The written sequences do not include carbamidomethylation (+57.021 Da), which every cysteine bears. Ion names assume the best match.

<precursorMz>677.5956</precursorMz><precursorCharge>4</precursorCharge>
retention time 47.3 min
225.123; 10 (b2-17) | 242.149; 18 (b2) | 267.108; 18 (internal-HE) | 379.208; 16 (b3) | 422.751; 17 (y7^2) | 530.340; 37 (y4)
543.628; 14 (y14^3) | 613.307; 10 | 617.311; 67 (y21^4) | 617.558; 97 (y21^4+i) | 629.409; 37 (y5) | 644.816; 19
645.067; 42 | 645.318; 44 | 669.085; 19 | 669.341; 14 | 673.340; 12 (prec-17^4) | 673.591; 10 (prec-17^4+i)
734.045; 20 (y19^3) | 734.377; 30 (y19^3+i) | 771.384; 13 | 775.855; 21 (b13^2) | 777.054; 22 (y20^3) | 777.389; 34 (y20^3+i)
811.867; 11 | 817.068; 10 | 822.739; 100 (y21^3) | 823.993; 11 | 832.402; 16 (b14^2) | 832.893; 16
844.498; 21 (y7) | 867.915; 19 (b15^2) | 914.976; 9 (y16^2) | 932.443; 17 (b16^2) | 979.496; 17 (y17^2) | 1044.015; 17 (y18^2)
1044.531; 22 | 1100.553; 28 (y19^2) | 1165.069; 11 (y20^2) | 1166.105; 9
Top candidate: IQHELEEAEERADIAESQVNKLR, 0.50; alternatively LQHELEEAEERADIAESQVNKLR, 0.50
Precursor neutral mass: 2706.353 Da

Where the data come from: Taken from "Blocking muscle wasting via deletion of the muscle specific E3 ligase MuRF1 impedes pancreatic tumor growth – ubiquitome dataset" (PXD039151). The sample is from Mus musculus. Recorded for this sample: material: tibialis anterior muscle (pooled); extract: diGly (K-ε-GG) ubiquitin remnant peptide enrichment. Protein digestion was performed with trypsin. Mass spectrometer Orbitrap Fusion Lumos, fragmentation HCD.